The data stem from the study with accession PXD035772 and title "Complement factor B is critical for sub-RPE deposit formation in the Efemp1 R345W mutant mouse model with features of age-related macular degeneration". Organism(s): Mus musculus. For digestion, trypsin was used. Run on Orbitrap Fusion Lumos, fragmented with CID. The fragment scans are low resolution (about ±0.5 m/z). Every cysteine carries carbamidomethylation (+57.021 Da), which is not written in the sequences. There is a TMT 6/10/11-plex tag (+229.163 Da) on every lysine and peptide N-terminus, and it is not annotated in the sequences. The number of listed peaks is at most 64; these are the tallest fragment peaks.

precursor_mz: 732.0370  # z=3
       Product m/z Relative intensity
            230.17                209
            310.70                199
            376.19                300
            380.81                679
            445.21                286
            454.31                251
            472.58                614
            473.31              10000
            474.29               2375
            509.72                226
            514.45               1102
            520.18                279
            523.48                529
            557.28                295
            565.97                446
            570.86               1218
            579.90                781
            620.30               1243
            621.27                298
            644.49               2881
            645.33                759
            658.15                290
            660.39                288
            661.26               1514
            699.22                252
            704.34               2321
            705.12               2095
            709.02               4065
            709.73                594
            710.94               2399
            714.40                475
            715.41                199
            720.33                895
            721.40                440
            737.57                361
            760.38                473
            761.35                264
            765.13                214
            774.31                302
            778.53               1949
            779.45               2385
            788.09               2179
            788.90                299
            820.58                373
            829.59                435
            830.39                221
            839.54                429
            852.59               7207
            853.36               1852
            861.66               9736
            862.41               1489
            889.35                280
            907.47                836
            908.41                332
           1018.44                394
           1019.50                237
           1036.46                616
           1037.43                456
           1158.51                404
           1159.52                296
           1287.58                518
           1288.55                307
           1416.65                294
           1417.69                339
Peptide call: LMHM(+15.99)ADTIEEGTM(+15.99)PK
Posterior probability: 0.75
Other possibilities: LM(+15.99)HMADTIEEGTM(+15.99)PK 0.25
Organism: Mus musculus
Marked peaks, assuming the first: y1 at 376.19; y6 2+ at 454.31; y2 at 473.31; y7-H2O 2+ at 509.72; b7-H2O 2+ at 514.45; b7 2+ at 523.48; b8-H2O 2+ at 570.86; b8 2+ at 579.90; y3 at 620.30; y3 isotope at 621.27; b9 2+ at 644.49; y4-NH3 at 704.34; b10 2+ at 709.02; b11 2+ at 737.57; y5-H2O at 760.38; y5 at 778.53; b12 2+ at 788.09; b13-H2O 2+ or y13-NH3 2+ at 852.59; b13 2+ at 861.66; y6 at 907.47; y6 isotope at 908.41; y7 at 1036.46; y7 isotope at 1037.43; b8 at 1158.51; b8 isotope at 1159.52; b9 at 1287.58; b9 isotope at 1288.55; b10 at 1416.65